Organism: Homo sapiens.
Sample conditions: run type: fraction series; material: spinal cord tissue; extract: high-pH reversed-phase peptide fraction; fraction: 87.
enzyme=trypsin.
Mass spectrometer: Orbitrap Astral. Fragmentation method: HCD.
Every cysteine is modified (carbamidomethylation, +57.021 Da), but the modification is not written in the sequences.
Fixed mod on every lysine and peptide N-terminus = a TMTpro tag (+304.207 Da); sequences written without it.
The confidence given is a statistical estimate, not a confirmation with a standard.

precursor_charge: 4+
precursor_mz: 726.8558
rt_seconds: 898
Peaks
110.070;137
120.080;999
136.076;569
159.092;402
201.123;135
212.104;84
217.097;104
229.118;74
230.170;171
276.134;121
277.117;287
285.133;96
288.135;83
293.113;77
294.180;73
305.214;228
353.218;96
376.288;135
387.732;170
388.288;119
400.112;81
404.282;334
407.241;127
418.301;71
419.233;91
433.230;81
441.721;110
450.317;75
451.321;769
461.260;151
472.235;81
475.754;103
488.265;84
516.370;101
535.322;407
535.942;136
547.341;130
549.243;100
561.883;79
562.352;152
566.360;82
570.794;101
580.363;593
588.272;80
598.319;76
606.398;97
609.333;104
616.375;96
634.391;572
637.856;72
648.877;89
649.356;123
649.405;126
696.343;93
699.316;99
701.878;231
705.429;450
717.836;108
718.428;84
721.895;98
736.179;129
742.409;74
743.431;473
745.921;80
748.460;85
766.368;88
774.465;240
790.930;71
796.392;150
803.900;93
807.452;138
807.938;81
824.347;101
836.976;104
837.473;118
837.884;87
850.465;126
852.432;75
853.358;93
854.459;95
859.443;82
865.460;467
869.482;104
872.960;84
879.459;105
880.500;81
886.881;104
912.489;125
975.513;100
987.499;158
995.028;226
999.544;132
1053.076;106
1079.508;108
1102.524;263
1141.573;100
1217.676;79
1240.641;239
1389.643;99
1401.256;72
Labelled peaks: 451.32 = y1+; 580.36 = y2+; 743.43 = y3+; 987.50 = y5+; 1102.52 = y6+; 1389.64 = y8+; 404.28 = b1+; 535.32 = b2+; 634.39 = b3+; 705.43 = b4+; 865.46 = b5+; 1141.57 = b7+; 1240.64 = b8+; 562.35 = y2-H2O+; 854.46 = y4-H2O+; 376.29 = a1+; 606.40 = a3+; 201.12 = int(EV-CO); 229.12 = int(EV); 276.13 = int(FQ); 277.12 = int(FE); 288.14 = int(TW); 293.11 = int(EY); 120.08 = immonium F; 136.08 = immonium Y; 159.09 = immonium W; 305.21 = intact tag
Possible peptides: {"VMVACFEVFQTWDDEYEK": 0.99}
Mods: only the fixed ones
Chemical formula: C120[13C]14H196N24[15N]4O39S2
Monoisotopic mass: 2903.4007 Da
Error: -2.3 ppm
Bond coverage: 13 of 17
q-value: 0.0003
Organism: Homo sapiens
Residues the ladder does not order: F6-E7, F9-Q10, T11-W12, D14-E15